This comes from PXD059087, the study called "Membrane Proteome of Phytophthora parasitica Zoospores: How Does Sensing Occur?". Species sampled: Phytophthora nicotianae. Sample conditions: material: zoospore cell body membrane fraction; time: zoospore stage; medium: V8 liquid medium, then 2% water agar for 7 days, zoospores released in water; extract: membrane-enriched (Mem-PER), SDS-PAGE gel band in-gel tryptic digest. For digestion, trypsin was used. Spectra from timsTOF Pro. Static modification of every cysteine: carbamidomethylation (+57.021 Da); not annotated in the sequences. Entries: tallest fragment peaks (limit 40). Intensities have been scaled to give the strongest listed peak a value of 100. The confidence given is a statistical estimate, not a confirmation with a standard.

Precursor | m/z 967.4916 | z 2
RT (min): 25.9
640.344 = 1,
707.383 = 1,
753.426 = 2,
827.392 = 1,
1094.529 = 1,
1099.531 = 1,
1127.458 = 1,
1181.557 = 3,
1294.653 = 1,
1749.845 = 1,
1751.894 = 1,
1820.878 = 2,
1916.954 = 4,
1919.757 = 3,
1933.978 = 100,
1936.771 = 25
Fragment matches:
m/z 640.344: b7
m/z 707.383: y6
m/z 753.426: b8
m/z 1094.529: y11
m/z 1099.531: b12
m/z 1181.557: y12
m/z 1294.653: y13
m/z 1749.845: y18
m/z 1820.878: y19
m/z 1933.978: precursor
Likeliest peptide: IAGGNVQLSSGDGAQSGFIR - good
PTMs: none
Precursor error: +1.7 ppm
Bond coverage: 7 of 19
Measured neutral mass: 1932.969 Da